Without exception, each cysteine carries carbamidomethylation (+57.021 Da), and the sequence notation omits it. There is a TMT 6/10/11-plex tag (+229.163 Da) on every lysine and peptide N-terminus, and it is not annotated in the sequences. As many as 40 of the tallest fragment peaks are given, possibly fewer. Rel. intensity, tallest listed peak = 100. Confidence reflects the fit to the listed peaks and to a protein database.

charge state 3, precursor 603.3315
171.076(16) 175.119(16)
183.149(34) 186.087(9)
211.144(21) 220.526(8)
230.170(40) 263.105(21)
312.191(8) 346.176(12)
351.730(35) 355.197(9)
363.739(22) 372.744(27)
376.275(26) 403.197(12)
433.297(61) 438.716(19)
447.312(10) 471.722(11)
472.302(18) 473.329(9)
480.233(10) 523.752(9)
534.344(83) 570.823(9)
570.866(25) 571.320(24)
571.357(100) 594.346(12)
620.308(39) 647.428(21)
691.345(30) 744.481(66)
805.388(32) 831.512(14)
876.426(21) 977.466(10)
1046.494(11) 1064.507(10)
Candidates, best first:
#1 TSSDANATSPLTGK (99%)
Mods: only the fixed ones | Elemental formula: C70[13C]8H132N18[15N]2O28 | Calculated monoisotopic mass: 1806.9729 Da | Explained intensity: 60% | Cleavages seen: 10 of 13 | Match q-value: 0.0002 | Protein match: HD domain-containing protein (DQK91_13795, A0A6P1ZFC5) | Protein positions: 2-15 | Organism: Oceanidesulfovibrio marinus | Precursor neutral mass: 1806.973 Da
What each peak is: y3 = 534.344, y5 = 744.481, y2 = 433.297, whole tag = 230.170, b4 = 620.308, internal PL-CO = 183.149, b6 = 805.388, b5 = 691.345, y5++ = 372.744, y1 = 376.275, y5-H2O++ = 363.739, b7 = 876.426, y4 = 647.428, internal PL = 211.144, y6 = 831.512, b9-H2O = 1046.494, b9 = 1064.507, b8 = 977.466, internal AN = 186.087, internal PLT = 312.191

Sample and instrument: The biological source of the sample is Oceanidesulfovibrio marinus. Conditions of this sample: run type: fraction series; strain: CS1; material: cells. Protease for the digest: trypsin. The spectra come from Q Exactive Plus, and fragmentation was by HCD.